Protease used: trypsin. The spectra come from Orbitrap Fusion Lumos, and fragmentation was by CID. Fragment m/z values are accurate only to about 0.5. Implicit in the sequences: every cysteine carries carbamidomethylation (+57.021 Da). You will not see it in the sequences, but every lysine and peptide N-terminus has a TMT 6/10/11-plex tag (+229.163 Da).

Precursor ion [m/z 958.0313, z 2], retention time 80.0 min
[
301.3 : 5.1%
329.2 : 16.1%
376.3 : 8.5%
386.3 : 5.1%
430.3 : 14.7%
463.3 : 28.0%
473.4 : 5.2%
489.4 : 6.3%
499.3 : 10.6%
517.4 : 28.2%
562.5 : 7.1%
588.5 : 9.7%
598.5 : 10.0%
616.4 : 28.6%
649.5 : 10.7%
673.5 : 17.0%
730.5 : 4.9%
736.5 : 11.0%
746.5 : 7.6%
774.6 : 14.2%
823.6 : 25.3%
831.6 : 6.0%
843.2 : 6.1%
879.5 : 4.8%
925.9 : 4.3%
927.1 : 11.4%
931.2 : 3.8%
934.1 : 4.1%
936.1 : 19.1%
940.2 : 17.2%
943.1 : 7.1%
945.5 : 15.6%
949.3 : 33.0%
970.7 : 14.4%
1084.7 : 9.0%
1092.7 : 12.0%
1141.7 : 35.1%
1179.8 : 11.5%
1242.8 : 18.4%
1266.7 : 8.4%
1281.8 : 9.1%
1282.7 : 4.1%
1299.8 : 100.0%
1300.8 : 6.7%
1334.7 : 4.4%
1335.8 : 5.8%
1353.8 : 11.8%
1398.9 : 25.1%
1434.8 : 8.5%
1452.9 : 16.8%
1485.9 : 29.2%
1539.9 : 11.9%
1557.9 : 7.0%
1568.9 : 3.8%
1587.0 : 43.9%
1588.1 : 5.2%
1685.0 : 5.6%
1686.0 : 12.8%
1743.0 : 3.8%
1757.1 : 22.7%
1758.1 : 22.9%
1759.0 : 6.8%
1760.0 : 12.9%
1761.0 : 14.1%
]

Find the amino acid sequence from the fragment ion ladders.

The 2+ precursor at m/z 958.0313 corresponds to a neutral mass of 1914.048 Da.

y series, C-terminal residue first, counted from water plus a proton (19.018):
y1 376.3: +357.3 = K(+229.16)
y2 463.3: +87.0 = S
y3 562.5: +99.2 = V
y4 649.5: +87.0 = S
y5 736.5: +87.0 = S
y6 823.6: +87.1 = S
y7 970.7: +147.1 = F
y8 1084.7: +114.0 = N
y9 1141.7: +57.0 = G
y10 1242.8: +101.1 = T
y11 1299.8: +57.0 = G
y12 1398.9: +99.1 = V
y13 1485.9: +87.0 = S
y14 1587.0: +101.1 = T
From the last y ion to the whole peptide (MH+): 328.1 = V with the terminal +229.16

From the N-terminus, the b series, with one proton (1.007) as its origin:
b1 329.2: +328.2 = V with the terminal +229.16
b2 430.3: +101.1 = T
b3 517.4: +87.1 = S
b4 616.4: +99.0 = V
b5 673.5: +57.1 = G
b6 774.6: +101.1 = T
b7 831.6: +57.0 = G
b8 945.5: +113.9 = N
b9 1092.7: +147.2 = F
b10 1179.8: +87.1 = S
b11 1266.7: +86.9 = S
b12 1353.8: +87.1 = S
b13 1452.9: +99.1 = V
b14 1539.9: +87.0 = S
From the final b ion to the full peptide (MH+, water subtracted): 357.1 = K(+229.16)

The matched peptide reads VTSVGTGNFSSSVSK and has a calculated mass of 1914.046 Da.

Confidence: 0.99
Peaks accounted for: a1 (301.3); b1 (329.2); y1 (376.3); b2 (430.3); y2 (463.3); a3 (489.4); b3-H2O (499.3); b3 (517.4); y3 (562.5); a4 (588.5); b4-H2O (598.5); b4 (616.4); y4 (649.5); b5 (673.5); y5 (736.5); a6 (746.5); b6 (774.6); y6 (823.6); b7 (831.6); b8 (945.5); p-H2O++ (949.3); y7 (970.7); y8 (1084.7); b9 (1092.7); y9 (1141.7); b10 (1179.8); y10 (1242.8); b11 (1266.7); y11-H2O (1281.8); y11 (1299.8); y11 isotope (1300.8); b12-H2O (1335.8); b12 (1353.8); y12 (1398.9); b13-H2O (1434.8); b13 (1452.9); y13 (1485.9); b14 (1539.9); y14-H2O (1568.9); y14 (1587.0); y14 isotope (1588.1)